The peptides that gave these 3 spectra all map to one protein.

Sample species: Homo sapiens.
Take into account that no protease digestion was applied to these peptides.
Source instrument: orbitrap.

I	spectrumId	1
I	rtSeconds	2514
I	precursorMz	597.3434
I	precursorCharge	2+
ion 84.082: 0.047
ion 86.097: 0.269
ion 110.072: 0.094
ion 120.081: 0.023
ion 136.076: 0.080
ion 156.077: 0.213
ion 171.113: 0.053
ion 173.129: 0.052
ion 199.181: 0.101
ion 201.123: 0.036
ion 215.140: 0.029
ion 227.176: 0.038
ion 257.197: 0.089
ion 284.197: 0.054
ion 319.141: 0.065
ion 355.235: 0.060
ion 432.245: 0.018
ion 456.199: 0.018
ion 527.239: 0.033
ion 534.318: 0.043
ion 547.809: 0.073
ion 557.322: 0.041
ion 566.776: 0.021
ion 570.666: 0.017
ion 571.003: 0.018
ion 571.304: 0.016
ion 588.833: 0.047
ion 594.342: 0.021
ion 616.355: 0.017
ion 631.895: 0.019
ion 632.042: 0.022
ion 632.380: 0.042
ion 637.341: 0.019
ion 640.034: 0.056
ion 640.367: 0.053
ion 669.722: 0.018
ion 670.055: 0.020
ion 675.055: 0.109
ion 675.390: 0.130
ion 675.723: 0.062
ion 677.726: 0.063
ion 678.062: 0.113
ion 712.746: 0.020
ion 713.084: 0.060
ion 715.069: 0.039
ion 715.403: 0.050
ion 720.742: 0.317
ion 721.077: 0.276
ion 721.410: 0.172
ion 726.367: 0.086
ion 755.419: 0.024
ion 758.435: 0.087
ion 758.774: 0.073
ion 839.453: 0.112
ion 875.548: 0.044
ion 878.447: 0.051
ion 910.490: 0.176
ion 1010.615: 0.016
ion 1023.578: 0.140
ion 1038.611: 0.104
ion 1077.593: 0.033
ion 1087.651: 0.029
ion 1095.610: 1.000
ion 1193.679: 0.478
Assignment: VAIALKAAHYH
Confidence: 0.99
Interpreted peaks:
mz,ion
156.08,y1 +H
319.14,y2 +Y
456.20,y3 +H
527.24,y4 +A
726.37,y6 +KA
839.45,y7 +L
910.49,y8 +A
1023.58,y9 +I
547.81,y10++ +A
171.11,b2 +VA
284.20,b3 +I
355.24,b4 +A
875.55,b9
1038.61,b10 +Y
1077.59,y10-NH3
1010.62,a10
588.83,prec-NH3++
1193.68,prec
84.08,imm. K-NH3
86.10,imm. L/I
110.07,imm. H
136.08,imm. Y

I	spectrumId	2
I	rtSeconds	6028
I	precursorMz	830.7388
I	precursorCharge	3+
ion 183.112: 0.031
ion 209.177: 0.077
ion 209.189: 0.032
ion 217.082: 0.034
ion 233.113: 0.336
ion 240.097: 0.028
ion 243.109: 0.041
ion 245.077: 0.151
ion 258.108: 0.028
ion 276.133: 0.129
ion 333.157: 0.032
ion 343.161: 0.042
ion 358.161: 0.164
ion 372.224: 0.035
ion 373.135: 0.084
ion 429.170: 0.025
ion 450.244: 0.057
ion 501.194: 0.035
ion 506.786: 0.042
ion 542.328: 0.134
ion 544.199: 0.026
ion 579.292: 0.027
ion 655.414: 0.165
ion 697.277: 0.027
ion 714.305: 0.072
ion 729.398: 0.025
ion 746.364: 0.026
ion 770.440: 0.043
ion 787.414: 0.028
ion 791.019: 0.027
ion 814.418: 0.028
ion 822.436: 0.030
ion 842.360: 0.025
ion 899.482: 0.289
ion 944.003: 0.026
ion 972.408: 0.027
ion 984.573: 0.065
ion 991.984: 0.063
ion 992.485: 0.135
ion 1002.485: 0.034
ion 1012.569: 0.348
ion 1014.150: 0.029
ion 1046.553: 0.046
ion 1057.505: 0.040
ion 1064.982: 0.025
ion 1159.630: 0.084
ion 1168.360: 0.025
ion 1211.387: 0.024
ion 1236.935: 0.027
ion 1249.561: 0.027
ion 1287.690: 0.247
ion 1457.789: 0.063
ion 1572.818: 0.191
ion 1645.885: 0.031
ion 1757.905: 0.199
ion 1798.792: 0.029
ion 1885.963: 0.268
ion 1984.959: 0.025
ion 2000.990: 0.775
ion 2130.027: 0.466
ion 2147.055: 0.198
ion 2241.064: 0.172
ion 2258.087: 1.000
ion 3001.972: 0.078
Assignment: KDKAVIDEIFQGLDANQDEQVD
Confidence: 0.99
Interpreted peaks:
mz,ion
233.11,y2 +VD
372.22,b3 +KDK
542.33,b5 +AV
655.41,b6 +I
770.44,b7 +D
899.48,b8 +E
450.24,b8++
1012.57,b9 +I
506.79,b9++
1159.63,b10 +F
1287.69,b11 +Q
1457.79,b13 +GL
729.40,b13++
1572.82,b14 +D
822.44,b15++ +A
1757.91,b16 +N
1885.96,b17 +Q
2000.99,b18 +D
2130.03,b19 +E
2258.09,b20 +Q
343.16,y3-H2O
991.98,b18-H2O++
992.49,b18-NH3++
2241.06,b20-NH3
984.57,a9
217.08,int. DE-CO
240.10,int. EQ-H2O
243.11,int. NQ
245.08,int. DE
258.11,int. EQ
276.13,int. FQ
333.16,int. FQG
358.16,int. IDE
373.14,int. QDE
429.17,int. DANQ
501.19,int. QDEQ

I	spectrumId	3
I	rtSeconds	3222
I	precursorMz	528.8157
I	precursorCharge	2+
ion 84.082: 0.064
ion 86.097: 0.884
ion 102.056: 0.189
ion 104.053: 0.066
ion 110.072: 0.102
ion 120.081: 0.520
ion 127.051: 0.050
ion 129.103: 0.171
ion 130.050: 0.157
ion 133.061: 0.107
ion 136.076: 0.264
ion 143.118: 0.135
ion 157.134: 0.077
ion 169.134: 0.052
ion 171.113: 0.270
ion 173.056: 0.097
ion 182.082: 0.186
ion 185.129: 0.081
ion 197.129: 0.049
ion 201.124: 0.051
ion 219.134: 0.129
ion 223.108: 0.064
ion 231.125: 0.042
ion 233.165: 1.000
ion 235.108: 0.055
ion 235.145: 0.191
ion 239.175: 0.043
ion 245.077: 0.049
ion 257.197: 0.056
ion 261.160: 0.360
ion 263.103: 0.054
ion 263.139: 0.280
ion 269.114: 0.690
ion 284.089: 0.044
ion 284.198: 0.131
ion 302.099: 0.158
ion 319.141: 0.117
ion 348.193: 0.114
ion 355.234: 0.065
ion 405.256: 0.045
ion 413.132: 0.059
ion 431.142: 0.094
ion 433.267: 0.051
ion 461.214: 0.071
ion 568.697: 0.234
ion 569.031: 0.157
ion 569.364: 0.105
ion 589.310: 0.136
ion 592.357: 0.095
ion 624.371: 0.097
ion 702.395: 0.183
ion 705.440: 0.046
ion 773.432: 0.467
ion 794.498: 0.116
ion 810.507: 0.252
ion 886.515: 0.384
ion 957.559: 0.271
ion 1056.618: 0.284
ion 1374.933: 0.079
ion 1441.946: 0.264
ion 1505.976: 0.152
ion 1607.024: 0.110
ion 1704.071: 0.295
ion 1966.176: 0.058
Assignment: VAIALKAAHY
Confidence: 0.99
Interpreted peaks:
mz,ion
182.08,y1 +Y
319.14,y2 +H
461.21,y4 +AA
589.31,y5 +K
702.40,y6 +L
773.43,y7 +A
886.52,y8 +I
957.56,y9 +A
171.11,b2 +VA
284.20,b3 +I
355.23,b4 +A
143.12,a2
1056.62,prec
84.08,imm. K-NH3
86.10,imm. L/I
110.07,imm. H
136.08,imm. Y

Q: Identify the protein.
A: Protein S100-A12 (S100A12, P80511).

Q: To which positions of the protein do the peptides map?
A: KDKAVIDEIFQGLDANQDEQVD (49-70), VAIALKAAHY (78-87), VAIALKAAHYH (78-88).

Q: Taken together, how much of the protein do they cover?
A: The protein has 92 residues and they cover 33 of them (36%).